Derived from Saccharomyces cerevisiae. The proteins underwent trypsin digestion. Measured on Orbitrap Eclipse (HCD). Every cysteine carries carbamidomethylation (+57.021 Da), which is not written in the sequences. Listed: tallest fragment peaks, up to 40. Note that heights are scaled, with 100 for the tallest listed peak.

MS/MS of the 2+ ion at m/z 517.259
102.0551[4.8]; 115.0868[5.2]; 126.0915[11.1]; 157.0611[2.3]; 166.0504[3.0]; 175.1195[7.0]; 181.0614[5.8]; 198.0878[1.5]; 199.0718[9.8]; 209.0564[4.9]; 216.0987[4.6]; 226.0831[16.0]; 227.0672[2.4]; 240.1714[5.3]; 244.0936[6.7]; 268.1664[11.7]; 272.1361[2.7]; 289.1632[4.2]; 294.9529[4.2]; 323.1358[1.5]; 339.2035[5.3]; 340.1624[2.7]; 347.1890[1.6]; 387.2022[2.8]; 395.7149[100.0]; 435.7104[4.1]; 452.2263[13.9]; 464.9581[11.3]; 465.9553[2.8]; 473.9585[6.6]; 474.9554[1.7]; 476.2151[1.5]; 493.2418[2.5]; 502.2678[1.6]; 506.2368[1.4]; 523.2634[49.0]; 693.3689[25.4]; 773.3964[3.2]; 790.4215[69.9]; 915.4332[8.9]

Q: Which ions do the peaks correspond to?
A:
* 102.0551 = a1
* 126.0915 = imm K(ac)-NH3
* 175.1195 = y1
* 216.0987 = a2
* 226.0831 = b2-H2O
* 227.0672 = b2-NH3
* 240.1714 = PK(ac)-CO internal
* 244.0936 = b2
* 268.1664 = PK(ac) internal
* 272.1361 = y2-NH3
* 289.1632 = y2
* 323.1358 = b3-H2O
* 339.2035 = PK(ac)A internal
* 347.1890 = y5^2
* 387.2022 = y6-NH3^2
* 395.7149 = y6^2
* 452.2263 = y3
* 493.2418 = b4-H2O
* 502.2678 = PK(ac)AY internal
* 506.2368 = y4-NH3
* 523.2634 = y4
* 693.3689 = y5
* 773.3964 = y6-NH3
* 790.4215 = y6

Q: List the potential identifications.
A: ENPK(ac)AYNR, probability 0.99

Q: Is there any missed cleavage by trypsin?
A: None.

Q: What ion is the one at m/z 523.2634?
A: m/z 523.2634 represents y4, namely the last 4 residues (AYNR), charge 1+.

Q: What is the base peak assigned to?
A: The peak at m/z 395.7149 is y6^2: the last 6 residues (PKAYNR), charge 2+.

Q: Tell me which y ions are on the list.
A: y1, y2, y3, y4, y5 and y6.